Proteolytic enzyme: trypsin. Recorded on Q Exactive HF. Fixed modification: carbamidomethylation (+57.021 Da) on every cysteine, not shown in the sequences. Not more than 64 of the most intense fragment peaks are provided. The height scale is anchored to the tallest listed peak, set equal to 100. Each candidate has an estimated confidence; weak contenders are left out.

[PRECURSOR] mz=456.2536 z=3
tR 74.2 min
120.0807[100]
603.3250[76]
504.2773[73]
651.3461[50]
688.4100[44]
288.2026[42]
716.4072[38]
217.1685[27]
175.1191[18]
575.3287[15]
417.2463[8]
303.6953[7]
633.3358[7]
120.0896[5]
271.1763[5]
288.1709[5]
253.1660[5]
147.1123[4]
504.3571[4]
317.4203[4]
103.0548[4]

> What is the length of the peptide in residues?
11 residues.

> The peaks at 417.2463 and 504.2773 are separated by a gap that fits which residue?
gap=87.0310; residue=serine (S); residue mass=87.0320

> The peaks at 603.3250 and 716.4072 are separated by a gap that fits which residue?
Subtraction gives 113.0822, which matches the residue mass of leucine or isoleucine (L/I) (113.0841).

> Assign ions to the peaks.
175.1191  y1
288.2026  y2
417.2463  y3
504.2773  y4
651.3461  y5
603.3250  b5
716.4072  b6
271.1763  y2-NH3
633.3358  y5-H2O
253.1660  b2-NH3
575.3287  a5
688.4100  a6
120.0807  immonium F

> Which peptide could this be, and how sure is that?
{"IREFGIFSELR": "99%"}